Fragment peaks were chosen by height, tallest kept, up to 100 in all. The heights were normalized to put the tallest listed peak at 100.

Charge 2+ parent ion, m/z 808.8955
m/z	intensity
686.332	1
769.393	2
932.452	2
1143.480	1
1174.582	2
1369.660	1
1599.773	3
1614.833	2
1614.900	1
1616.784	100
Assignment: ASFHELYNMYK[hydroxyisobutyryl]K
Estimated confidence: less likely, 30%
Other contenders: ASFHELYNMYKK[hydroxyisobutyryl] (less likely, 5%)
Observed mass: 1615.776 Da
Peak labels (top candidate): precursor 1616.78; y6 932.45; y5 769.39; y8 1174.58

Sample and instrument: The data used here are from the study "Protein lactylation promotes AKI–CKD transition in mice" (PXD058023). The sample was prepared from Mus musculus. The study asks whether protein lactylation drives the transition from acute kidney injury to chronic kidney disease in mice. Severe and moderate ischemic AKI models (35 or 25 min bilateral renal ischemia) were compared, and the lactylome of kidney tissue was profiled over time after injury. The sample: material: kidney. Proteolysis was carried out with trypsin. Spectra from timsTOF Pro. Note that fragments of known charge are reported as if singly charged.